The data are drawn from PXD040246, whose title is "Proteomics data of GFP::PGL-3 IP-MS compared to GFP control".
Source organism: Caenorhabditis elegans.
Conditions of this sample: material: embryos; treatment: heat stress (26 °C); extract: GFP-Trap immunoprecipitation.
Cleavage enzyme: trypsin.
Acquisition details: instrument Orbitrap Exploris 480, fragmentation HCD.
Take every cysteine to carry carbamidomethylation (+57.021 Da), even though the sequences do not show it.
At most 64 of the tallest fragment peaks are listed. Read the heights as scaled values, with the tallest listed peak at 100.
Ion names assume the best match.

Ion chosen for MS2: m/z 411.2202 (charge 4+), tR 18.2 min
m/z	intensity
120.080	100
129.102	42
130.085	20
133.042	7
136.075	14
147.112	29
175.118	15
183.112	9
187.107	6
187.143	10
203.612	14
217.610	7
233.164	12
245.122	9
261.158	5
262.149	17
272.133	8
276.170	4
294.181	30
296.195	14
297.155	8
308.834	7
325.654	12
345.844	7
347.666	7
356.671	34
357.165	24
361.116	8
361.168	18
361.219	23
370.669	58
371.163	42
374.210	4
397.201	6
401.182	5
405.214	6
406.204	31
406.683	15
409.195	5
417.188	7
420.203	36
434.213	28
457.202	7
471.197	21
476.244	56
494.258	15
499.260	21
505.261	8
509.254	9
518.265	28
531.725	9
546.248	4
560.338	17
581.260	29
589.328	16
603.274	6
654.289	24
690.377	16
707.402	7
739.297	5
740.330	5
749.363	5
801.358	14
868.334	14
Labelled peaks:
175.118 → y1
262.149 → y2
361.219 → y3
476.244 → y4
589.328 → y5
690.377 → y6
272.133 → b2
409.195 → b3
546.248 → b4
603.274 → b5
740.330 → b6
370.669 → b6^2+
420.203 → b7^2+
245.122 → y2-17
518.265 → b9-18^2+
Peptide call: RDHHGHVLTIDVSR (99%)
Mods: none; Calculated mass: 1640.8495 Da; Cleavages seen: 12 of 13; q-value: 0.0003; Order not shown by the fragments: R1-D2